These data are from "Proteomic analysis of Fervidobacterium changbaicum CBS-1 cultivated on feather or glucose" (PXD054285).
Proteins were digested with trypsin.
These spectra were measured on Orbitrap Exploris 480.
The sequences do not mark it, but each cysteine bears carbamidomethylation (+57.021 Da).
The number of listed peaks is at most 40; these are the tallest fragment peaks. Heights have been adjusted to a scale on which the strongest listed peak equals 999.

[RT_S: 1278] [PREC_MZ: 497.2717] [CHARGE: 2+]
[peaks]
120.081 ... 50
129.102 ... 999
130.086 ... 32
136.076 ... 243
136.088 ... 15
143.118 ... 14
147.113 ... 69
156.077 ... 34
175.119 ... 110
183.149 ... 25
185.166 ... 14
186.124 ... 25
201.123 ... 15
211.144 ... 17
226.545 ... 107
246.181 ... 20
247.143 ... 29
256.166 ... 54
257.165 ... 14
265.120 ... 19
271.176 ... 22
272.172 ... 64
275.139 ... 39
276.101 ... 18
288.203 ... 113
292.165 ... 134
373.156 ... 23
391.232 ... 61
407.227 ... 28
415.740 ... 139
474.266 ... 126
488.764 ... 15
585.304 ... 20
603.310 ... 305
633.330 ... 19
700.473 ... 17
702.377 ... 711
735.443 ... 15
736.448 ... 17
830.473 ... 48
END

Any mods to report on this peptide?
No reportable modification.

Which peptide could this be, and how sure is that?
{"YKVEGELR": "99%"}

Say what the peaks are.
136.076 -> imm(Y); 175.119 -> y1; 271.176 -> y2-NH3; 275.139 -> b2-NH3; 288.203 -> y2; 292.165 -> b2; 391.232 -> b3; 407.227 -> y7-NH3²⁺; 415.740 -> y7²⁺; 474.266 -> y4; 585.304 -> y5-H2O; 603.310 -> y5; 702.377 -> y6; 830.473 -> y7

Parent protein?
Small ribosomal subunit protein uS13 (rpsM, A0ABX5QRF7), residues 64 to 71.

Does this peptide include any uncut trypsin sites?
The sequence shows 1: after K2.